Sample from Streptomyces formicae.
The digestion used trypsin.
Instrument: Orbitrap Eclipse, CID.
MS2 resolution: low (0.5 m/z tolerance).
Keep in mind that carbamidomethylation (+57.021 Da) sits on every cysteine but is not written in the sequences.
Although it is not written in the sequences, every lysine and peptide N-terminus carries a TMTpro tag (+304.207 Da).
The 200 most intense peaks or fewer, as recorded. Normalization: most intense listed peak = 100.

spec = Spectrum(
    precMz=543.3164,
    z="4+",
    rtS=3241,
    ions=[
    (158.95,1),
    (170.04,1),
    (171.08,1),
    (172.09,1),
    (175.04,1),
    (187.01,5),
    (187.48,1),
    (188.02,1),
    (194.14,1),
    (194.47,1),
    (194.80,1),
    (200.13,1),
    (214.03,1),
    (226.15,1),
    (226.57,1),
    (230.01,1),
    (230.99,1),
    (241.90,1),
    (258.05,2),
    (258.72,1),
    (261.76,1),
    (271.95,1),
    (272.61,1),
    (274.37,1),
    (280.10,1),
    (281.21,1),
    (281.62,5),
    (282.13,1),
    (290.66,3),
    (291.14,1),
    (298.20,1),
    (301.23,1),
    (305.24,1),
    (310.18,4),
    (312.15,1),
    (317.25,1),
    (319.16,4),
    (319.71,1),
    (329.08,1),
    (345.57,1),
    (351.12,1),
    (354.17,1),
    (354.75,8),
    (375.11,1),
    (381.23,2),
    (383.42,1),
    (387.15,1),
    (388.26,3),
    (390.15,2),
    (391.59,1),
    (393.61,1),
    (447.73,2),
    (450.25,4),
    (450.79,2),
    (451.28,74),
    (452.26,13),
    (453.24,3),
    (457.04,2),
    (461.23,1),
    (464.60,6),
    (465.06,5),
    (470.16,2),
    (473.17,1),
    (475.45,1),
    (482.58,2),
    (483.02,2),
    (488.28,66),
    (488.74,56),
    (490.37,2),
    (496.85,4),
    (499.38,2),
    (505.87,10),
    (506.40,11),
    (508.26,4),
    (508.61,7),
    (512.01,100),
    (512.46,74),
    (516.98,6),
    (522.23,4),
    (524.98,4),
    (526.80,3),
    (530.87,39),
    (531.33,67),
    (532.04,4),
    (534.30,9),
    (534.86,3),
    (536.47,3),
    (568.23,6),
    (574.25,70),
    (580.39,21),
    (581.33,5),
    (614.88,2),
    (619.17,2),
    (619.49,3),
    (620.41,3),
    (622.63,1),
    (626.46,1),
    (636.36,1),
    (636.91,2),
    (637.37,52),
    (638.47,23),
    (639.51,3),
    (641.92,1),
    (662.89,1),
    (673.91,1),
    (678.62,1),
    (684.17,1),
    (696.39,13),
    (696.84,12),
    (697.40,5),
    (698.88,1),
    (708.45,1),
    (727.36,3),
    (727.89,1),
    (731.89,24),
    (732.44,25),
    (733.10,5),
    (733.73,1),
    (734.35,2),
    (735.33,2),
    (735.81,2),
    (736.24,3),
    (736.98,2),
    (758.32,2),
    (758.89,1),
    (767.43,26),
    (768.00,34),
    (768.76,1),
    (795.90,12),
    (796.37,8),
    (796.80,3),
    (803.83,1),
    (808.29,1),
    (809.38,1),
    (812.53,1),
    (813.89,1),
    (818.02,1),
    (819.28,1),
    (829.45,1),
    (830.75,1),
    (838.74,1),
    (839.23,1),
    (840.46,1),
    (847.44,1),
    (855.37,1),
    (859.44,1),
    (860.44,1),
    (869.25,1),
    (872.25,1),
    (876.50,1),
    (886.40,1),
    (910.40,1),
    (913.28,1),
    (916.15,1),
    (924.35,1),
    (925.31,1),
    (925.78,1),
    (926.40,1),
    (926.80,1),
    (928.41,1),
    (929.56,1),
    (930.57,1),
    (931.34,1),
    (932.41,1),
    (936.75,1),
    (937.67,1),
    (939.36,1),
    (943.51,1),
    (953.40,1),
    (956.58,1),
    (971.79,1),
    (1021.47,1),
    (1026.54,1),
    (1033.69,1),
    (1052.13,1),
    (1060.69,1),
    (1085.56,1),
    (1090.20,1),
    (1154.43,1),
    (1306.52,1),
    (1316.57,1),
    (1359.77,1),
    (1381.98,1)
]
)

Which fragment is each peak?
y1 +K 451.28, y2 +E 580.39, y2++ 290.66, y3 +G 637.37, y3++ 319.16, y4++ +A 354.75, b11++ 696.39, b12++ +A 731.89, b13++ +A 767.43, b14++ +G 795.90, y3-H2O 619.49, y1 M+1 452.26, y3 M+1 638.47

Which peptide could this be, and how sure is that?
RPLGPSPAPVDAAGEK [99%]

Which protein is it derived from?
Phosphoenolpyruvate carboxylase (ppc, A0A291Q9V6), residues 454 to 469.